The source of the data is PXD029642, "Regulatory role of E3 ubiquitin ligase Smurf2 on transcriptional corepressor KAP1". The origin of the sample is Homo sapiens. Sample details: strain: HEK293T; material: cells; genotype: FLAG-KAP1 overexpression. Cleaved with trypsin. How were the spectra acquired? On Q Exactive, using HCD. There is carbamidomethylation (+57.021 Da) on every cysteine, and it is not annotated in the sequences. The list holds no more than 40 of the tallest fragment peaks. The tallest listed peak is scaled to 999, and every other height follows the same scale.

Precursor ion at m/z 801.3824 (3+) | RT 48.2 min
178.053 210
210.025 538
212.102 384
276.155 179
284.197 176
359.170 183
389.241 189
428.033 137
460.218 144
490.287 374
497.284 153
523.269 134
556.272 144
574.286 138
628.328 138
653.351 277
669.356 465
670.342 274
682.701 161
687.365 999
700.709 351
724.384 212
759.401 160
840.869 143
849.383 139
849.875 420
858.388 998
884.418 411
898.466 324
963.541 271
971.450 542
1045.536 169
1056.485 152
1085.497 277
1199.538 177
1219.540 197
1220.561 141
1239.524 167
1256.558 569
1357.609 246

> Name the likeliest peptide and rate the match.
SKEQTIPNFTGNNSCAYTLEK, secure

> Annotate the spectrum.
ion	m/z
b6	687.365
y15++	858.388
y11	1256.558
y8	971.450
b6-H2O	669.356
y15-NH3++	849.875
y7	884.418
int(PN)	212.102
y4	490.287
b8	898.466
y9	1085.497
y5	653.351
b6-NH3	670.342
y12	1357.609
y6	724.384
y3	389.241
int(PNF)	359.170
y2	276.155
y10	1199.538
b9	1045.536
y11-NH3	1239.524
int(PNFT)	460.218
b5-H2O	556.272
y15-H2O++	849.383
b5	574.286
b9++	523.269

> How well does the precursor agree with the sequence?
From the calculated m/z, 801.3813, an error of +1.4 ppm follows.

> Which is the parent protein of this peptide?
Zinc finger protein 57 (ZNF57, Q68EA5), residues 66 to 86.

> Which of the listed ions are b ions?
b5, b6, b8 and b9.

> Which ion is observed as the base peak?
At m/z 687.365: b6, corresponding to the first 6 residues (SKEQTI), charge 1+.